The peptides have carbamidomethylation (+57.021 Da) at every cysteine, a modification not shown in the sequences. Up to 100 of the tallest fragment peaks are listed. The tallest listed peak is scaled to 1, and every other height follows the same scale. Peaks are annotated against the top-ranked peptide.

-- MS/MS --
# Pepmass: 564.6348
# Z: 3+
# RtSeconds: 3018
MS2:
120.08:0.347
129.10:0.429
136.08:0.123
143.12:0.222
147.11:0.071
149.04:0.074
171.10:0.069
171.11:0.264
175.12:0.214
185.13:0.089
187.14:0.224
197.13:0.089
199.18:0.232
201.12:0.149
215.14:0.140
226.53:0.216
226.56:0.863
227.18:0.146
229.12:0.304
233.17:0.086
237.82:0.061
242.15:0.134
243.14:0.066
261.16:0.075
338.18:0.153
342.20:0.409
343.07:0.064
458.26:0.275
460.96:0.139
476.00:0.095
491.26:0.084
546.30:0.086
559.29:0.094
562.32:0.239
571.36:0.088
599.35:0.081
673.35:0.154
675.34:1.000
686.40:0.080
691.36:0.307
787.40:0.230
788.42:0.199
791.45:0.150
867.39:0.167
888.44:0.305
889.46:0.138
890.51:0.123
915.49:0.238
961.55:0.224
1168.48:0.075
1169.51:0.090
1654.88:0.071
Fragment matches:
- y_1 +K, 147.11
- y_6, 562.32
- y_7 +E, 691.36
- b_5, 571.36
- b_6 +D, 686.40
- b_8 +SD, 888.44
- y_1-H2O, 129.10
- y_4-NH3^2, 201.12
- y_7-H2O, 673.35
- y_8-NH3, 787.40
Top candidate: KVMVIDSDLEGSTGLK (90%)
Molecular formula: C72H126N18O26S; Calculated mass: 1690.8811 Da; Precursor mass error: +0.8 ppm; Matched intensity: 20%; Bond coverage: 6 of 15; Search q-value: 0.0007; Stretches of unproven order: K1-I5, S7-D8, G11-L15

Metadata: Species of origin: Fomitopsis pinicola. Enzyme used for proteolysis: trypsin. Instrument for these spectra: Orbitrap Exploris 480.